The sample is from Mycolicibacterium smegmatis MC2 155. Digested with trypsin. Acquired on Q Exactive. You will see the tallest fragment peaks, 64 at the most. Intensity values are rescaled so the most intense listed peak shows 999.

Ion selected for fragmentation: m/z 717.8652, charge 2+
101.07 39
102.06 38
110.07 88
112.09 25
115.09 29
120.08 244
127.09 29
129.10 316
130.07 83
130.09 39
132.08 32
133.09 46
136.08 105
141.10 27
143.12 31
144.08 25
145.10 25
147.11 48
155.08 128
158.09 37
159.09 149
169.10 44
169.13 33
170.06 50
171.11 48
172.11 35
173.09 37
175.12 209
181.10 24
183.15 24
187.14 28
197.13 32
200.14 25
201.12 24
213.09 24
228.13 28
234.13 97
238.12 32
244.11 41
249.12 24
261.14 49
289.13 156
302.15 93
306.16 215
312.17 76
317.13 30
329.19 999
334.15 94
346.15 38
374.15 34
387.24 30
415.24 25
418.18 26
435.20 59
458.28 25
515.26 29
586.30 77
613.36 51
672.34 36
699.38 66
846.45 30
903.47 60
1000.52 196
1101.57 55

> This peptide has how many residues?
It contains 13 residues.

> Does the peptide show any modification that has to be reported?
No.

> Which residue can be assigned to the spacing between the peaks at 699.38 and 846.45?
The residue mass of phenylalanine (F) is 147.07, which matches the gap of 147.07.

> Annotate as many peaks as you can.
y1 +R 175.12 | y3 +PG 329.19 | y6 +AAD 586.30 | y7 +L 699.38 | y8 +F 846.45 | y9 +G 903.47 | y10 +P 1000.52 | y11 +T 1101.57 | b2 +WF 334.15 | b3 +T 435.20 | y1-NH3 158.09 | y3-NH3 312.17 | a2 306.16 | internal PG-CO 127.09 | internal PG 155.08 | internal DP 213.09 | internal FT 249.12 | internal PGF 302.15 | internal PGFL 415.24 | R-NH3 immonium 112.09 | F immonium 120.08 | W immonium 159.09

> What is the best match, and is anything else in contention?
WFTPGFLAADPGR
Probability: 0.99

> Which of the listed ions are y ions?
y1, y3, y6, y7, y8, y9, y10 and y11.

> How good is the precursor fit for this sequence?
Error +4.6 ppm vs. calculated m/z 717.8619.

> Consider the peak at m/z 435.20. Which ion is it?
m/z 435.20 is due to b3, that is, the first 3 residues (WFT), charge 1+.

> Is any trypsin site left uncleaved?
Zero.